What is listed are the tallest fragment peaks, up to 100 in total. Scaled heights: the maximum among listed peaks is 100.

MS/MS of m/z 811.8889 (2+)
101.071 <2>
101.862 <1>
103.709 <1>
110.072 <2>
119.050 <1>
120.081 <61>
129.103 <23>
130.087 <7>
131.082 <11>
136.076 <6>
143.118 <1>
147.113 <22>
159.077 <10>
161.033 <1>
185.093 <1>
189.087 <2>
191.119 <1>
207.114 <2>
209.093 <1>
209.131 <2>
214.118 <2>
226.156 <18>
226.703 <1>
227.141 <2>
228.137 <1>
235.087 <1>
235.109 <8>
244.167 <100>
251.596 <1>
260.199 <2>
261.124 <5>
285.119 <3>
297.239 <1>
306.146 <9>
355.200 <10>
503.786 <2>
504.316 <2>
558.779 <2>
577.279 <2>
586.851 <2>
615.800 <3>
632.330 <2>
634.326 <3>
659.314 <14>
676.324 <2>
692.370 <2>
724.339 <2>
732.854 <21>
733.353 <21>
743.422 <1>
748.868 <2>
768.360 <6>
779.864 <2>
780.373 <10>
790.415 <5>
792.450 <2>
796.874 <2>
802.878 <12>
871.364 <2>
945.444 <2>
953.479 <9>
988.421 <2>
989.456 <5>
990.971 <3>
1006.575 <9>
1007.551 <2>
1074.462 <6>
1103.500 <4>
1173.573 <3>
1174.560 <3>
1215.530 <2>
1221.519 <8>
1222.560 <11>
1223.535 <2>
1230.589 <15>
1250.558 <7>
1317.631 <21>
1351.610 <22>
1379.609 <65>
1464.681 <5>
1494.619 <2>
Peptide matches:
1. SAFSGGYYRGGFEPK 99%
Mods: none | Calculated monoisotopic mass: 1621.7525 Da | Share of listed intensity explained: 82% | From protein: Mitochondrial import inner membrane translocase subunit TIM14 (DNAJC19, Q96DA6) | Order not shown by the fragments: none
Interpreted peaks:
- y(1), 147.113
- y(2), 244.167
- y(6), 634.326
- y(7), 790.415
- y(8), 953.479
- y(9) 2+, 558.779
- y(10), 1173.573
- y(11), 1230.589
- y(11) 2+, 615.800
- y(12), 1317.631
- y(12) 2+, 659.314
- y(13), 1464.681
- y(13) 2+, 732.854
- y(14) 2+, 768.360
- b(2), 159.077
- b(3), 306.146
- b(9), 989.456
- b(11), 1103.500
- b(12), 1250.558
- b(13), 1379.609
- y(1)-H2O, 129.103
- y(1)-NH3, 130.087
- y(2)-H2O, 226.156
- y(2)-NH3, 227.141
- y(3)-H2O, 355.200
- y(13)-NH3 2+, 724.339
- a(2), 131.082
- a(13), 1351.610
- p-H2O 2+, 802.878
- int(FS-CO), 207.114
- int(FS), 235.109
- imm. F, 120.081
- imm. Y, 136.076
- y(13) 2+ 13C, 733.353

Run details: Sample from Homo sapiens. Sample conditions: method: Q Exactive, LC-MS/MS. The protease here was trypsin. For these spectra the fragmentation method was HCD.